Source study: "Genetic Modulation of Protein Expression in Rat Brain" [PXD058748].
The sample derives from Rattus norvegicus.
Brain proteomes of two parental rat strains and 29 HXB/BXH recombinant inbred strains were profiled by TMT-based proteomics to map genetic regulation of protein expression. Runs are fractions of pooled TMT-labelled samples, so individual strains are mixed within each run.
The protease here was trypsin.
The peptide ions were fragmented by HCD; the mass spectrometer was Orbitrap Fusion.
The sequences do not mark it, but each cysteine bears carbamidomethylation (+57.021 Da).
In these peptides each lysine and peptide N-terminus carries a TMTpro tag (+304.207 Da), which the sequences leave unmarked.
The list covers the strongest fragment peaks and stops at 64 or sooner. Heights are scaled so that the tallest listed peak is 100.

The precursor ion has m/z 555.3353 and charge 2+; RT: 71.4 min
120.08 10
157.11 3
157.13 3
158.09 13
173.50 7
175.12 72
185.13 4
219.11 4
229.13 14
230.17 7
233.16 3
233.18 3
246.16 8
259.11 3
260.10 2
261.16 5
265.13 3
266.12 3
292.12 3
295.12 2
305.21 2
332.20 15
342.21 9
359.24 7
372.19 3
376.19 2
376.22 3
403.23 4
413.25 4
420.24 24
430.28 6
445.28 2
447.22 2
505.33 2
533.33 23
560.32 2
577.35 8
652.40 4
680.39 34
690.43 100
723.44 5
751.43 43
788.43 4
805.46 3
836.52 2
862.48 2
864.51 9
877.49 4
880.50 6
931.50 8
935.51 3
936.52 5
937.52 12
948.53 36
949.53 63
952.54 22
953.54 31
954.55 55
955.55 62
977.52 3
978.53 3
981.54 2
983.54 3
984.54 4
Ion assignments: 175.12 (y1+ +R), 246.16 (y2+ +A), 359.24 (y3+ +L), 430.28 (y4+ +A), 577.35 (y5+ +F), 690.43 (y6+ +L), 420.24 (b1+ +D), 533.33 (b2+ +L), 680.39 (b3+ +F), 751.43 (b4+ +A), 864.51 (b5+ +L), 157.11 (y1-H2O+), 158.09 (y1-NH3+), 229.13 (y2-NH3+), 342.21 (y3-NH3+), 413.25 (y4-NH3+), 560.32 (y5-NH3+), 505.33 (a2+), 652.40 (a3+), 723.44 (a4+), 836.52 (a5+), 157.13 (int AL-CO), 185.13 (int AL), 219.11 (int FA), 233.16 (int LF-CO), 261.16 (int LF), 332.20 (int LFA), 403.23 (int FALA), 445.28 (int LFAL), 120.08 (imm(F)), 305.21 (intact tag)
Likeliest peptide: DLFALAR - 99%
Modifications: only the fixed ones
Chemical formula: C45[13C]7H85N11[15N]2O13
Theoretical neutral mass: 1108.6565 Da
Backbone bonds with an ion: 6 of 6
From protein: AFG3 like matrix AAA peptidase subunit 2 (Afg3l2, F1LN92)
Organism: Rattus norvegicus
Observed mass: 1108.656 Da
Residues the ladder does not order: none